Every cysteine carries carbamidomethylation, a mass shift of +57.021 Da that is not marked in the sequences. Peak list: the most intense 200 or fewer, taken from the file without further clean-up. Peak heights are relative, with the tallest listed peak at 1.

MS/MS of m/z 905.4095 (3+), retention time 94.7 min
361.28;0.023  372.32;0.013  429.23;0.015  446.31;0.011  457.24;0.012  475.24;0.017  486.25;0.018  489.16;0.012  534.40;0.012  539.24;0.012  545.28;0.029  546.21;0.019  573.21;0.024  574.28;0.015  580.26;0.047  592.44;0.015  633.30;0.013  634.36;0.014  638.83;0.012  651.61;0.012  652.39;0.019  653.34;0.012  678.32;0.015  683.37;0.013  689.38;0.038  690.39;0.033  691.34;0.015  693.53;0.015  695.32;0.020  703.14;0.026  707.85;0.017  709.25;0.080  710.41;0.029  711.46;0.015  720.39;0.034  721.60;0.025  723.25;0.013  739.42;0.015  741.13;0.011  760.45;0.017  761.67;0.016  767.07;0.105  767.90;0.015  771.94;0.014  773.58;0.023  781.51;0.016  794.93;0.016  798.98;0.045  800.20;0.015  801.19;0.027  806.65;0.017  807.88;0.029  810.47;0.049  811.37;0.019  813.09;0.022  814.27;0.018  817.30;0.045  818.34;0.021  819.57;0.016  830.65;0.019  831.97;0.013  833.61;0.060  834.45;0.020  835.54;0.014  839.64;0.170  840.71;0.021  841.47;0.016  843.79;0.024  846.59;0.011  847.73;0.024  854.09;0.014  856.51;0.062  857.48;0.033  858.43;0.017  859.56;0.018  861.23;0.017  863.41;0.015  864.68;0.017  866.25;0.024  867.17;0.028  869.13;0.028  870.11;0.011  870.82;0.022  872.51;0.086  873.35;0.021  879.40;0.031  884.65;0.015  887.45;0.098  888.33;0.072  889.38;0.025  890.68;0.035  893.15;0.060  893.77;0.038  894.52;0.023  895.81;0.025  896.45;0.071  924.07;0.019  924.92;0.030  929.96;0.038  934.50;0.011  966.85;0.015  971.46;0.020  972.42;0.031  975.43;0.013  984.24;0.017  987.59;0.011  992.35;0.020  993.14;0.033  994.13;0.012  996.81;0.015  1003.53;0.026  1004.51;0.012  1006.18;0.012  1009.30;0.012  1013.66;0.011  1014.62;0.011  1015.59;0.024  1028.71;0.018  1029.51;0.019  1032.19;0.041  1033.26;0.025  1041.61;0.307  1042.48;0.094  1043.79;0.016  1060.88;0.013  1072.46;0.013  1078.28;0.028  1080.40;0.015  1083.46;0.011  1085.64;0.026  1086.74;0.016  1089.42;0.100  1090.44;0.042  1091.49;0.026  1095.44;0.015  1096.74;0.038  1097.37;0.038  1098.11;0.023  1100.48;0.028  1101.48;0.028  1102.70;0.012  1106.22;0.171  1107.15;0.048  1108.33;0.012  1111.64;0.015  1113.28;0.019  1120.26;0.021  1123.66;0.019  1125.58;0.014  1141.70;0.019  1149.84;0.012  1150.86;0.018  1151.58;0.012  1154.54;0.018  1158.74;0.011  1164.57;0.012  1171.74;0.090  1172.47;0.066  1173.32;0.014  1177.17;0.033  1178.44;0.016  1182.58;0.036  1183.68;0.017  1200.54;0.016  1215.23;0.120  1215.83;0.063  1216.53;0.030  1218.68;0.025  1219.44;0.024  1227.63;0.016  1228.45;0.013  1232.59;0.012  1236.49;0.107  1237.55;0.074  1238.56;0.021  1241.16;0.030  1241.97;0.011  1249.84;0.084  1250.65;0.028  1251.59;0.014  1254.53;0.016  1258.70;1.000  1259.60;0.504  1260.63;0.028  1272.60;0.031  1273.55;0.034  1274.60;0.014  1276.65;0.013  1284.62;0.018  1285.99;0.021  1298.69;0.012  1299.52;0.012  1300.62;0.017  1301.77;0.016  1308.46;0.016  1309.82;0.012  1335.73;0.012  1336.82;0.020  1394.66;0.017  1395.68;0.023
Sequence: VVSSMEPHPMSPYGDEDFGYQTIK - 0.99
Elemental formula: C120H176N28O40S2
Monoisotopic mass: 2713.2040 Da
Cleavages seen: 11 of 23
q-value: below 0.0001
Ions assigned: y3 = 361.28 | y6 = 709.25 | y6 13C = 710.41 | y13++ = 767.07 | y22+++ = 839.64 | y7 = 856.51 | y7 13C = 857.48 | b16++ or y23+++ = 872.51 | y18++ = 1041.61 | y9 = 1100.48 | y19++ = 1106.22 | y20++ = 1171.74 | b11 = 1182.58 | b11 13C = 1183.68 | y21++ = 1215.23 | y22-H2O++ or y22-NH3++ = 1249.84 | y22++ = 1258.70 | y11 = 1272.60

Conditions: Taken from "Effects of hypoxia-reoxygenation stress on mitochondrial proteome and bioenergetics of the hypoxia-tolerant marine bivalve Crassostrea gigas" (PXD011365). Species of origin: Magallana gigas. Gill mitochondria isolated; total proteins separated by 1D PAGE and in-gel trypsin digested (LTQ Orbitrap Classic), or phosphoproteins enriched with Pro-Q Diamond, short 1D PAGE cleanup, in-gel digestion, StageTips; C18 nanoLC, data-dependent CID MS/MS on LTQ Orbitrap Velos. Sample details: material: gill mitochondria; extract: phosphoprotein-enriched mitochondrial proteins. Peptides were produced with trypsin as the protease. The fragments were produced by CID. Expect fragment mass errors of up to 0.5 m/z.